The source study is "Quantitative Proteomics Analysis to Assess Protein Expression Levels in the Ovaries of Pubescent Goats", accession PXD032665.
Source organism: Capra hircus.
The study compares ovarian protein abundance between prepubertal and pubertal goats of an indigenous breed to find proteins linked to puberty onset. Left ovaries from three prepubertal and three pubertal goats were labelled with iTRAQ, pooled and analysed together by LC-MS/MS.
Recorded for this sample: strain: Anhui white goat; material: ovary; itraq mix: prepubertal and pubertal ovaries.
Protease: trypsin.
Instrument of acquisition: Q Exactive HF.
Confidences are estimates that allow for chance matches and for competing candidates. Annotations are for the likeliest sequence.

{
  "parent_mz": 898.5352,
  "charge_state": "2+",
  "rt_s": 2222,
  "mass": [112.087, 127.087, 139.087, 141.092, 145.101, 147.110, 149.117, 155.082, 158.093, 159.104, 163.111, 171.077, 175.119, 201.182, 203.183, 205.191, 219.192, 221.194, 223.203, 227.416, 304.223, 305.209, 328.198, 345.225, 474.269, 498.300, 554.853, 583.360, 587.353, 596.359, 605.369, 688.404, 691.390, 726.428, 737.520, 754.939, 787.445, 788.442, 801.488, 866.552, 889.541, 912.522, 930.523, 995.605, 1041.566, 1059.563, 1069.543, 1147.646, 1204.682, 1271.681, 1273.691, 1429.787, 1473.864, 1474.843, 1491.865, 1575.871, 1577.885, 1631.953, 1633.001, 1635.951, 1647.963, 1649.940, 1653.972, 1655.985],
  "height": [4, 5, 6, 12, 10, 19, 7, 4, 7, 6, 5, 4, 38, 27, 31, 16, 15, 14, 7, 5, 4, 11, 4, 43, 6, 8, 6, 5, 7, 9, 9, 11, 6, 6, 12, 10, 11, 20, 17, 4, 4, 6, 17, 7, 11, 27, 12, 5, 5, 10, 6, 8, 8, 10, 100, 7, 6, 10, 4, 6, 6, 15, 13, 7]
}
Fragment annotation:
  1491.865 b8-NH3+
  345.225 y3+
  175.119 y1+
  1059.563 y9+
  801.488 y7+
  930.523 y8+
  737.520 b1+
  1041.566 y9-H2O+
  688.404 y6+
  754.939 b8++
  605.369 b5++
  596.359 b5-H2O++
  995.605 b3+
  158.093 y1-NH3+
  587.353 y5+
  726.428 b7++
  474.269 y4+
  912.522 y8-H2O+
  889.541 precursor-H2O++
  112.087 imm(R-NH3)
  866.552 b2+
  328.198 y3-NH3+
Possible identities:
* (itraq8)-K(itraq8)EELTLEGIR, probability 99%
Modified residues: an iTRAQ 8-plex tag on the N-terminus and an iTRAQ 8-plex tag on K1; Formula: C65[13C]14H138N20[15N]2O24; Theoretical neutral mass: 1795.0665 Da; Error: -5.9 ppm; Species: Capra hircus; Measured neutral mass: 1795.056 Da